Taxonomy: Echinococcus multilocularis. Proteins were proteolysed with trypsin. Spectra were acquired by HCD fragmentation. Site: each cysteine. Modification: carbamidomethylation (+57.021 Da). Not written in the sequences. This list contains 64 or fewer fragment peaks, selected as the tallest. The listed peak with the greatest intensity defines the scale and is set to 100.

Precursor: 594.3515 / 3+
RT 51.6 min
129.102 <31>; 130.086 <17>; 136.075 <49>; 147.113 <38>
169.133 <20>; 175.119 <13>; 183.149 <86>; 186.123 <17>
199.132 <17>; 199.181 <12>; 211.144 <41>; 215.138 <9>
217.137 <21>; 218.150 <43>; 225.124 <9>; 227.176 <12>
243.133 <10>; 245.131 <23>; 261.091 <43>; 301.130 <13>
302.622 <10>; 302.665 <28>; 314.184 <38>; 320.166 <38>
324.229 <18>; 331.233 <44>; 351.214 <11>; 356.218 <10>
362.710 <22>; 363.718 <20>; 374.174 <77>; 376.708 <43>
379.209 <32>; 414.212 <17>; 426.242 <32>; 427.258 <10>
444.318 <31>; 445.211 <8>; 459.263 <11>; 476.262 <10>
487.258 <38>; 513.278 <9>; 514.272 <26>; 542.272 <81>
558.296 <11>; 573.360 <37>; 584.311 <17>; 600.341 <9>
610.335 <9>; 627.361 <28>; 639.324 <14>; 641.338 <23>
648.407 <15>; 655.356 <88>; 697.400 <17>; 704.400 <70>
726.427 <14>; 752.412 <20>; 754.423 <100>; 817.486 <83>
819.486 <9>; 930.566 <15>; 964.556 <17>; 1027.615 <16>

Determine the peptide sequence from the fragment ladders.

The precursor's neutral mass is 1780.033 Da, given m/z 594.3515 and charge 3+.

For the y series, read from the C-terminus and start from water plus a proton (19.018):
y1 147.113: +128.095 = K
y2 218.150: +71.037 = A
y3 331.233: +113.083 = L/I
y4 444.318: +113.085 = L/I
y5 573.360: +129.042 = E
y6 704.400: +131.040 = M
y7 817.486: +113.086 = L/I
y8 930.566: +113.080 = L/I
y9 1027.615: +97.049 = P
From the last y ion to the intact peptide (MH+): 753.42 = a gap, not read here

Take a proton (1.007) as the start and read the b series from the N-terminus:
b(n) 379.209: +378.202 = a gap, not read here
b(n) 542.272: +163.063 = Y
b(n) 655.356: +113.084 = L/I
b(n) 754.423: +99.067 = V
b(n) 964.556: +210.133 = a mass that would fit L/I + P

That gives (378.202 Da)YLVPLLMELLAK; these steps do not settle the rest. Mass does not tell L from I, so L stands for either.

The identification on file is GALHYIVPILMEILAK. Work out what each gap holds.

GALH accounts for the 378.202 gap (calc. 378.202).
Calculated mass 1780.032 Da; observed 1780.033 Da.

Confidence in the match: 99%
Fragment annotation: b_7 = 754.423, b_6 = 655.356, int PI-CO = 183.149, y_7 = 817.486, b_5 = 542.272, int LME = 374.174, y_6 = 704.400, Y immonium = 136.075, y_3 = 331.233, int ME = 261.091, y_2 = 218.150, int PI = 211.144, int ILME = 487.258, y_1 = 147.113, y_5 = 573.360, b_8 2+ = 426.242, b_4 = 379.209, y_1-H2O = 129.102, y_4 = 444.318, a_6 = 627.361, int LM = 245.131, int LM-CO = 217.137, int PIL = 324.229, int PILME = 584.311, b_9 = 964.556, y_1-NH3 = 130.086, int LHY = 414.212, y_9 = 1027.615, y_8 = 930.566, a_7 = 726.427, int HY = 301.130, int IL = 227.176, int IL-CO = 199.181, a_4 = 351.214, int EIL = 356.218, int EI = 243.133, int HYIV = 513.278, int EI-H2O = 225.124, int EI-CO = 215.138